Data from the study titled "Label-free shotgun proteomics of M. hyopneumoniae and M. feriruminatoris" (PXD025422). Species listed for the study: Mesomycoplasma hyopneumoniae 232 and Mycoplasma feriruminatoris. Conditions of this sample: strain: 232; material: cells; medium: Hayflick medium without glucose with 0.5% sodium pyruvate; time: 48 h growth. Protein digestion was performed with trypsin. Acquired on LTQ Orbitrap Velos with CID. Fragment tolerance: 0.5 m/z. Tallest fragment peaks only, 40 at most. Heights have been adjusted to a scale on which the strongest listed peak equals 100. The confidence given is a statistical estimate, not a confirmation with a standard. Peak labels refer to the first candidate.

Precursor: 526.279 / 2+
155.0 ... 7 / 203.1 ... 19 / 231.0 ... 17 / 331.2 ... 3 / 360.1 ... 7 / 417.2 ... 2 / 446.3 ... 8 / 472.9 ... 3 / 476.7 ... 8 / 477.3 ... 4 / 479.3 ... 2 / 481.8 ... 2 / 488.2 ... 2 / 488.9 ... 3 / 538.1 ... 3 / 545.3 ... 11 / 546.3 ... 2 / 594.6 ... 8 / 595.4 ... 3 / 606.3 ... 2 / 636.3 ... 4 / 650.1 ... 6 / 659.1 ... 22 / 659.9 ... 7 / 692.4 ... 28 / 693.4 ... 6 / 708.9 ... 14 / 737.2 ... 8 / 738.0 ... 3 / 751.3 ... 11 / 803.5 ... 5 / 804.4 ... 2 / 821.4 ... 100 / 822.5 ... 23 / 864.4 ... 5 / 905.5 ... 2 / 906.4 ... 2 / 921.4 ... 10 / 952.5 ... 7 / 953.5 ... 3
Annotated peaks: 821.4 y7 | 692.4 y6 | 822.5 y7+i | 203.1 a2 | 231.0 b2 | 545.3 y5 | 446.3 y4 | 476.7 y8(2+) | 952.5 y8 | 360.1 b3 | 803.5 y7-H2O | 953.5 y8+i | 331.2 y3 | 606.3 b5 | 905.5 b8 | 546.3 y5+i
Peptide matches: {"VMEFVDALK": "99%"}
PTMs: none; Elemental formula: C48H78N10O14S; Calculated monoisotopic mass: 1050.5420 Da; Share of listed intensity explained: 64%; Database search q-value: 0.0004; Protein: Large ribosomal subunit protein bL12 (rplL, Q5ZZS0); Protein's organism: Mesomycoplasma hyopneumoniae; Peptide ends: one end was not made by the enzyme; Residues the ladder does not order: A7-L8